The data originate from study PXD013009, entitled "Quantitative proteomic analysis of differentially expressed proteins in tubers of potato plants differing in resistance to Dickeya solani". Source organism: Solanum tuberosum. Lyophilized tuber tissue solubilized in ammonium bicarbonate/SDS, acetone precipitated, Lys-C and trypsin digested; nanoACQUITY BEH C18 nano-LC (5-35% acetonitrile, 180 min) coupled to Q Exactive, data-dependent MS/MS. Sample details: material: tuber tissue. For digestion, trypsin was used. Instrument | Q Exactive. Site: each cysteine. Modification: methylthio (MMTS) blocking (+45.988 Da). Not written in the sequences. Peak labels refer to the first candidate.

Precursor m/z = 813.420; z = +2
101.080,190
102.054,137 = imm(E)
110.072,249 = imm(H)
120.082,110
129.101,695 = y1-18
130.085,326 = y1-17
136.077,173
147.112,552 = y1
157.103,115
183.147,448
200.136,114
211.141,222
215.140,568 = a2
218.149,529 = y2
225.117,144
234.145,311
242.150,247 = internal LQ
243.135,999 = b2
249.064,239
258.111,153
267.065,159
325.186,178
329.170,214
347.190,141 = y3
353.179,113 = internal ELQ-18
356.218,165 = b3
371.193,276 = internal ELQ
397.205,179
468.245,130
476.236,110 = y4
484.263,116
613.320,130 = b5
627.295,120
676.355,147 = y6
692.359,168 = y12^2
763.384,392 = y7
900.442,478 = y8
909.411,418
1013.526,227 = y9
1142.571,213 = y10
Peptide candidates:
- LELQELHSSLEEAK (99%)
Modified residues: none
Monoisotopic mass: 1624.8308 Da
Bonds covered: 11 of 13
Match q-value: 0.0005
Source protein: Nudix hydrolase domain-containing protein (KY290_035353, A0ABQ7U9F4)
Taxon: Solanum tuberosum
Neutral mass: 1624.825 Da
Stretches of unproven order: L1-E2, S9-L10